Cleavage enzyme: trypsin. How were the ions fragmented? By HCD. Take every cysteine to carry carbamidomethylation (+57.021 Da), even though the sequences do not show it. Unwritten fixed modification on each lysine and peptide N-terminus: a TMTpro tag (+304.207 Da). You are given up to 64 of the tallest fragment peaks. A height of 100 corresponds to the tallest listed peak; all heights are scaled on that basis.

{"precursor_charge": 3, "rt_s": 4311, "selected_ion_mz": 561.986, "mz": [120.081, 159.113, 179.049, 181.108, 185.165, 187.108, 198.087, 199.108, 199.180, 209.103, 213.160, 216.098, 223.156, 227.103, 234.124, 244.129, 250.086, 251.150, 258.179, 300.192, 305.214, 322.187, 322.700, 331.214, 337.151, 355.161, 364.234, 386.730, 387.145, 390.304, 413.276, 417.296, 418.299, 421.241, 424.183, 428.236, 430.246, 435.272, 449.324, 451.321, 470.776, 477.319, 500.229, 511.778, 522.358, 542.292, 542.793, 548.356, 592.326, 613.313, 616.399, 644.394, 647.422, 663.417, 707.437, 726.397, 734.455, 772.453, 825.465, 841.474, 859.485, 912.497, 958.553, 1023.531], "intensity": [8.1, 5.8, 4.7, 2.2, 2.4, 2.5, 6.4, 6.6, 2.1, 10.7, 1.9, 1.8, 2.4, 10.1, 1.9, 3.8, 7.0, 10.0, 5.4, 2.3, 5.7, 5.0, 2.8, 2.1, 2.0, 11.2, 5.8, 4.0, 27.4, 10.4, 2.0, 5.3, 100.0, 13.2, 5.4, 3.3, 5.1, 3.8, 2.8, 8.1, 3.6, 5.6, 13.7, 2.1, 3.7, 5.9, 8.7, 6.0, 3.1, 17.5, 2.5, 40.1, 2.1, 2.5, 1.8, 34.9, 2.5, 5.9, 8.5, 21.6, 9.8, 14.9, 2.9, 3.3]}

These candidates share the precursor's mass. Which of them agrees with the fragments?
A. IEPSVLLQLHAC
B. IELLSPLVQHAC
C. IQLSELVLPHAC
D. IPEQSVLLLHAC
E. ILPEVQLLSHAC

(D)
How many b and y ions match? 6 for A, 4 for B, 4 for C, 13 for D and 4 for E.

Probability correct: 0.99
Interpreted peaks: b1 = 418.299, b3 = 644.394, y6 = 726.397, y3 = 387.145, b5-H2O = 841.474, y5 = 613.313, y8 = 912.497, y4 = 500.229, int(PEQ) = 355.161, int(HA) = 209.103, a1 = 390.304, int(PE) = 227.103, int(LH) = 251.150, b5 = 859.485, y7 = 825.465, y2 = 250.086, int(PE-CO) = 199.108, int(QS-H2O) = 198.087, b4 = 772.453, int(SV-CO) = 159.113, int(LLH) = 364.234, whole tag = 305.214, int(LLLH) = 477.319, int(LHA) = 322.187, y1 = 179.049, int(LLHA) = 435.272, y9-NH3 = 1023.531, b6 = 958.553, int(SV) = 187.108, a3 = 616.399, int(VL-CO) = 185.165, int(LH-CO) = 223.156, int(SVL) = 300.192, int(HA-CO) = 181.108, y9-H2O 2+ = 511.778, int(SVLL) = 413.276, int(PEQ-H2O) = 337.151, int(VL) = 213.160, int(QS) = 216.098